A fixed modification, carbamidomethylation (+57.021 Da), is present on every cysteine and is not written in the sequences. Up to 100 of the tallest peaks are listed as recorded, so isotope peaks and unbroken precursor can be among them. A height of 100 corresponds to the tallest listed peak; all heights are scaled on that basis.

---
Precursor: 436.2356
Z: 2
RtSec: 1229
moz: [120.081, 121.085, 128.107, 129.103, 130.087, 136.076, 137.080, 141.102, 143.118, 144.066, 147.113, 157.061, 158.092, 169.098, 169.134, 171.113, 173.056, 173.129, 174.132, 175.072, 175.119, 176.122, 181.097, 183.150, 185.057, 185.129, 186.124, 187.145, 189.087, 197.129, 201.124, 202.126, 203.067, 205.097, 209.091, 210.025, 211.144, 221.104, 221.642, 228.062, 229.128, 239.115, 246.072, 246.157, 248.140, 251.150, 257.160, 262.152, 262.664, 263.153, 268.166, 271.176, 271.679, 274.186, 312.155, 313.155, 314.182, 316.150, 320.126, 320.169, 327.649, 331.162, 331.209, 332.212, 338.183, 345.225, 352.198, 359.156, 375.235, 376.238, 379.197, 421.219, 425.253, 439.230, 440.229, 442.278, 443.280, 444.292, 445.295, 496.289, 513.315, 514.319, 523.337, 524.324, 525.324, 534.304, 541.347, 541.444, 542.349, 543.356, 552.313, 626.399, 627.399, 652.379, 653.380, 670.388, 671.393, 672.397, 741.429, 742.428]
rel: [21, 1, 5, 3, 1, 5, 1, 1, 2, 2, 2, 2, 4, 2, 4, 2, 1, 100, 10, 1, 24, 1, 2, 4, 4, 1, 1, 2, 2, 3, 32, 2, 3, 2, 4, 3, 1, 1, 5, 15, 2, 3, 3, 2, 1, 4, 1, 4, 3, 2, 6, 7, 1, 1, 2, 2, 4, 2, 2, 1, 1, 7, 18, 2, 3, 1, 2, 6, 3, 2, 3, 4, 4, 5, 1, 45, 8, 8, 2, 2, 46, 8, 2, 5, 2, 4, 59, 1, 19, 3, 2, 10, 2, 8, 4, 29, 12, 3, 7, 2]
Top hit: (carb)-SDIAPVAR 90%
Elemental formula: C36H62N12O13
Calculated mass: 870.4559 Da
Mass error: +0.8 ppm
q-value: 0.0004
Interpreted peaks: 158.092 -> y(1)-NH3, 175.119 -> y(1), 176.122 -> y(1) isotope, 221.642 -> y(4)++, 228.062 -> b(2)-H2O, 229.128 -> y(2)-NH3, 246.072 -> b(2), 246.157 -> y(2), 257.160 -> y(5)++, 268.166 -> internal APV, 331.162 -> a(3), 345.225 -> y(3), 359.156 -> b(3), 425.253 -> y(4)-NH3, 442.278 -> y(4), 443.280 -> y(4) isotope, 496.289 -> y(5)-NH3, 513.315 -> y(5), 514.319 -> y(5) isotope, 626.399 -> y(6), 627.399 -> y(6) isotope, 741.429 -> y(7), 742.428 -> y(7) isotope

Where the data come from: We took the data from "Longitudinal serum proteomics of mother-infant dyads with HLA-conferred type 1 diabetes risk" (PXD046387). Origin (species): Homo sapiens. Recorded for this sample: material: serum; clinical group: HLA-conferred type 1 diabetes risk; time: time of delivery. The peptides result from digestion with trypsin. The spectra come from Q Exactive HF, and fragmentation was by HCD.